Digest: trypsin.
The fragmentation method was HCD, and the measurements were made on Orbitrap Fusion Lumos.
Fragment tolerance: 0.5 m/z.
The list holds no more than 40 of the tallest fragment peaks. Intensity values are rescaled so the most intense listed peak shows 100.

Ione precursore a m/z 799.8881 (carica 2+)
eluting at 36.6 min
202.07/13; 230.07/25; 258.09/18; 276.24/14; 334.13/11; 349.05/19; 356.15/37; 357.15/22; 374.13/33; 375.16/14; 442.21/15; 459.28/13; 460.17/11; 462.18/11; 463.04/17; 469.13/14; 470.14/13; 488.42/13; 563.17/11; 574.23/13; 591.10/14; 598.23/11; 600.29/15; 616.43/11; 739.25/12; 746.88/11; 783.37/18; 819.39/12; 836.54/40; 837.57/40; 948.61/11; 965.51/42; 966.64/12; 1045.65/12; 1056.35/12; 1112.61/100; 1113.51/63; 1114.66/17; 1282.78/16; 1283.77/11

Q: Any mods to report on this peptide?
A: Negative.

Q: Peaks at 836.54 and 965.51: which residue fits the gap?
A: That is a gap of 128.97, so it matches glutamate (E) (residue mass 129.04).

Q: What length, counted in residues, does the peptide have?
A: 14 amino acid residues.

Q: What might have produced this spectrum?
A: DNSGIFEGYQLVEK
P(correct): 0.99
Other possibilities: nothing close

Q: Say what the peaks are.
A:
* 202.07 = a2
* 230.07 = b2
* 258.09 = y2-H2O
* 276.24 = y2
* 356.15 = b4-H2O
* 374.13 = b4
* 459.28 = a5
* 469.13 = b5-H2O
* 488.42 = y4
* 616.43 = y5
* 819.39 = y7-NH3
* 836.54 = y7
* 965.51 = y8
* 966.64 = y8 isotope
* 1112.61 = y9
* 1113.51 = y9 isotope
* 1282.78 = y11
* 1283.77 = y11 isotope

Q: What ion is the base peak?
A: m/z 1112.61 is identified as y9, representing the last 9 residues (FEGYQLVEK), charge 1+.

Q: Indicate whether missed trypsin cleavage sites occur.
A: Count: 0.